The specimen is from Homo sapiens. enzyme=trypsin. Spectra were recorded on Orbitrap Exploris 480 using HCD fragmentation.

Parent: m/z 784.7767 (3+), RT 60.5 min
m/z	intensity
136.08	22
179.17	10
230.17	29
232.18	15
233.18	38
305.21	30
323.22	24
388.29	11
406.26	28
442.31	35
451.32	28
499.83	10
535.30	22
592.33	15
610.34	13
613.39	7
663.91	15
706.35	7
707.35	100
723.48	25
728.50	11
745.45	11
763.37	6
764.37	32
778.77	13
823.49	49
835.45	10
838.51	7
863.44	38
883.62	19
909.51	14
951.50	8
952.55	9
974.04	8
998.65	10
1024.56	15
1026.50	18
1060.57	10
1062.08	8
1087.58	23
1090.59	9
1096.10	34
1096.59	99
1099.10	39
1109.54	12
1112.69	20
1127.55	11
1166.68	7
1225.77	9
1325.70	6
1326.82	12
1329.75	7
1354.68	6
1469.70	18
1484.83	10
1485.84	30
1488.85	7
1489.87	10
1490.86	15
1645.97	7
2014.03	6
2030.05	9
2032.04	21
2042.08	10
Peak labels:
451.32 → y1 +K[+304.2071]
883.62 → y2 +K[+304.2071]
442.31 → y2++
998.65 → y3 +D
499.83 → y3++
1112.69 → y4 +N
1225.77 → y5 +L
613.39 → y5++
1326.82 → y6 +T
663.91 → y6++
745.45 → y7++ +Y
1645.97 → y9 +GV
823.49 → y9++
909.51 → y11++ +GD
974.04 → y12++ +E
406.26 → b1 +[+304.2071]-T
535.30 → b2 +E
592.33 → b3 +G
707.35 → b4 +D
764.37 → b5 +G
863.44 → b6 +V
1026.50 → b7 +Y
1127.55 → b8 +T
1354.68 → b10 +LN
1469.70 → b11 +D
951.50 → b12++ +K[+304.2071]
1109.54 → b8-H2O
835.45 → a6
778.77 → p-H2O+++
136.08 → imm Y
305.21 → intact tag
Candidates, best first:
- [+304.2071]-TEGDGVYTLNDK[+304.2071]K[+304.2071], very high, 99%
Modifications: a TMTpro tag on the N-terminus, a TMTpro tag on K12 and a TMTpro tag on K13; Formula: C85[13C]21H173N19[15N]6O33; Share of listed intensity explained: 52%; Cleavages seen: 12 of 12; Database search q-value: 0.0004; Order taken from the database: none